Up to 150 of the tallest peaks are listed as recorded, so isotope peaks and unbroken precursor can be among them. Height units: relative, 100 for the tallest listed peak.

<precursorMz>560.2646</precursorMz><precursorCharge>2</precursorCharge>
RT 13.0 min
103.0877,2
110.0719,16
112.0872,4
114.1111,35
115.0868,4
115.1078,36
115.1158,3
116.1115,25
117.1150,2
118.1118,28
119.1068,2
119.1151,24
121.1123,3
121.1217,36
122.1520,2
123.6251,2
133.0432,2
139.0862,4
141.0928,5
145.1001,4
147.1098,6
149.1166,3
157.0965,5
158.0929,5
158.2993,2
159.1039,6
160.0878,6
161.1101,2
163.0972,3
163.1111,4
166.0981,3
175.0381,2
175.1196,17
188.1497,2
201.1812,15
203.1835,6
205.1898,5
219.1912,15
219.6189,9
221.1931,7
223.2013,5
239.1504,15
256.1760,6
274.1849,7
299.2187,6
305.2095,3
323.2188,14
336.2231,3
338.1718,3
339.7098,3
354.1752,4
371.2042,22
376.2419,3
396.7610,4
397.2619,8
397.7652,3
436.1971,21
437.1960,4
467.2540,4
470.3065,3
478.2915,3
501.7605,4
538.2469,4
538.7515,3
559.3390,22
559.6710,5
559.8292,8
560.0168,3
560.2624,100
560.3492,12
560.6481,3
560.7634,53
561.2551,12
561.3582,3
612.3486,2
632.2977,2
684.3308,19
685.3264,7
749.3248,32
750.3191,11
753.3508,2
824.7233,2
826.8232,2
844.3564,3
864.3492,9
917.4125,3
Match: VRDPTDC(cam)TR
Match confidence: secure
Close rivals: none in contention
Modified residues: carbamidomethylation on C7
Elemental formula: C43H74N16O17S
Theoretical neutral mass: 1118.5139 Da
Error: +0.7 ppm
Share of listed intensity explained: 61%
Backbone bonds with an ion: 5 of 8
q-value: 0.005
Observed mass: 1118.515 Da
Order taken from the database: V1-R2, P4-D6
Fragment assignments: 112.09 = Imm-R-NH3, 114.11 = reporter, 115.11 = reporter, 115.12 = reporter, 116.11 = reporter, 117.12 = reporter, 118.11 = reporter, 119.11 = reporter, 119.12 = reporter, 121.11 = reporter, 121.12 = reporter, 133.04 = Imm-C(cam), 158.09 = y(1)-NH3, 175.12 = y(1), 239.15 = b(2)-NH3, 256.18 = b(2), 354.18 = b(3)-NH3, 371.20 = b(3), 436.20 = y(3), 437.20 = y(3)+i, 560.26 = precursor²⁺, 560.76 = precursor²⁺+i, 684.33 = b(6), 749.32 = y(6), 844.36 = b(7), 864.35 = y(7)

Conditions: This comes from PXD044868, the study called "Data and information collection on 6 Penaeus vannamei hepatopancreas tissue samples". The sample was obtained from Penaeus vannamei. Sample details: material: hepatopancreas; treatment: white spot syndrome virus infection; time: 12 h post infection. Protease used: trypsin. The instrument used was Q Exactive HF.